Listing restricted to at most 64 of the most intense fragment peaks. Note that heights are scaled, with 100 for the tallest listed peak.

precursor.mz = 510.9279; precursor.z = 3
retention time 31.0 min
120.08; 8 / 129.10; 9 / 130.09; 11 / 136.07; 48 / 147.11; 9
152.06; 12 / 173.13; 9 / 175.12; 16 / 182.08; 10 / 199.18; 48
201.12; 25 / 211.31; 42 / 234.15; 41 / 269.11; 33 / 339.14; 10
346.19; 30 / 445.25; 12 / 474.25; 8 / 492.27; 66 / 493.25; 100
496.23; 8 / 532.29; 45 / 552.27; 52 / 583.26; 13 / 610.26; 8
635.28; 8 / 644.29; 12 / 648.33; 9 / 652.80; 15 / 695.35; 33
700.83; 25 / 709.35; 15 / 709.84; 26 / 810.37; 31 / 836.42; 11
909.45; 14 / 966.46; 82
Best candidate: ILSNHGVDYSVNGR
Confidence: 99%
PTMs: none | Formula: C65H103N21O22 | Precursor mass error: +2.1 ppm | Bond coverage: 11 of 13 | Protein: UDP-N-acetylglucosamine 1-carboxyvinyltransferase (murA, Q57F97) | Protein positions: 56-69 | Measured neutral mass: 1529.762 Da
Explained peaks:
175.12	y1
346.19	y3
445.25	y4
532.29	y5
695.35	y6
810.37	y7
909.45	y8
966.46	y9
552.27	y10++
652.80	y12++
709.35	y13++
836.42	b8
644.29	y12-NH3++
700.83	y13-NH3++
199.18	a2
173.13	int LS-CO
201.12	int LS
339.14	int SNH
136.07	Y immonium
709.84	y13++ iso1

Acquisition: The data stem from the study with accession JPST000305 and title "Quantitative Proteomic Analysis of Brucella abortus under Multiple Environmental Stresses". Sample species: Brucella abortus. Sample details: strain: 104-M; material: cells. Digestion of the proteins employed trypsin. Source instrument: Q Exactive.